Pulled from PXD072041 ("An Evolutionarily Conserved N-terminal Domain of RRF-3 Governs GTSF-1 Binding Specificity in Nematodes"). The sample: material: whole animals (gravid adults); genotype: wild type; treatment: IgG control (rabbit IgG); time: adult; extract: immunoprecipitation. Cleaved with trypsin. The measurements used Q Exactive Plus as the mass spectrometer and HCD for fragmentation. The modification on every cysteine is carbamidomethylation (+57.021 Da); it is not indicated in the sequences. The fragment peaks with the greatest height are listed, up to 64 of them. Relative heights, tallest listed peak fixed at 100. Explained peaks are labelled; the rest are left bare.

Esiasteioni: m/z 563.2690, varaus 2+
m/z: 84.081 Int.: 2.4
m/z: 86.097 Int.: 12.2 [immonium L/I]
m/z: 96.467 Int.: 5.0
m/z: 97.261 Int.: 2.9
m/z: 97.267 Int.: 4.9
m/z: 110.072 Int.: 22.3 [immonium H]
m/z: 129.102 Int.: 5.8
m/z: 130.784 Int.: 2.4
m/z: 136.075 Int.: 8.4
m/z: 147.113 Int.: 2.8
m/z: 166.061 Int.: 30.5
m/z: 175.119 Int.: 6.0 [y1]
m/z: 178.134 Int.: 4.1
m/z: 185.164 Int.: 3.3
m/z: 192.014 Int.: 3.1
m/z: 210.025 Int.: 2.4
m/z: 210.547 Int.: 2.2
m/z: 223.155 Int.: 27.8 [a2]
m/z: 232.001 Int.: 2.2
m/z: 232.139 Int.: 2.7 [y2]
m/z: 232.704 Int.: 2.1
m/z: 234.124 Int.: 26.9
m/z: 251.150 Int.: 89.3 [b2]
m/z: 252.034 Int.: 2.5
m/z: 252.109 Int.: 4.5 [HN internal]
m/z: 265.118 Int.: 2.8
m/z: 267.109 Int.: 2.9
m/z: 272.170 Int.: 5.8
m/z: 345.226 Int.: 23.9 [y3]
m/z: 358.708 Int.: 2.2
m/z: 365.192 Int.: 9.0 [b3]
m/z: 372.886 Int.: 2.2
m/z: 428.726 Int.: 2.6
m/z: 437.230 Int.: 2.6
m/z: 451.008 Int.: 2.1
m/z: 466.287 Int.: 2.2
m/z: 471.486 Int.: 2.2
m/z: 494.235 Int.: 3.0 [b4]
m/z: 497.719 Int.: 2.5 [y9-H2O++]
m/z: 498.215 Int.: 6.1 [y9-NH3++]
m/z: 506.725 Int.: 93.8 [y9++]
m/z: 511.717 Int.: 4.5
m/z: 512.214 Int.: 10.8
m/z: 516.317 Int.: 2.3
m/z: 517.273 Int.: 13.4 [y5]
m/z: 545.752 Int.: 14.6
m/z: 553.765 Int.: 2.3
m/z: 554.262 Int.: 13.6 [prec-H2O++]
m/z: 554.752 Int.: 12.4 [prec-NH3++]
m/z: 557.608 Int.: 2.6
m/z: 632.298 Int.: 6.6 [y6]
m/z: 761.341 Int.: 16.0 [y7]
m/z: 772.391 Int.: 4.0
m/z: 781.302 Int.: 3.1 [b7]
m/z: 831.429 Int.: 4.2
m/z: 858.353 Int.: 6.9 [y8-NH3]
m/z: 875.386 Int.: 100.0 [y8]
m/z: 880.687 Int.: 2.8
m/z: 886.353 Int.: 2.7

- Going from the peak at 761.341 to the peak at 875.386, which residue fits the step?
  Taking the difference yields 114.045, in agreement with asparagine (N), residue mass 114.043.

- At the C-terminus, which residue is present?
  Arginine, symbol R.

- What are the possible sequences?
  #1 LHNEN(deam)GDLGR, 0.99

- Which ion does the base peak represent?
  The ion at m/z 875.386 is y8, corresponding to the last 8 residues (NENGDLGR), charge 1+.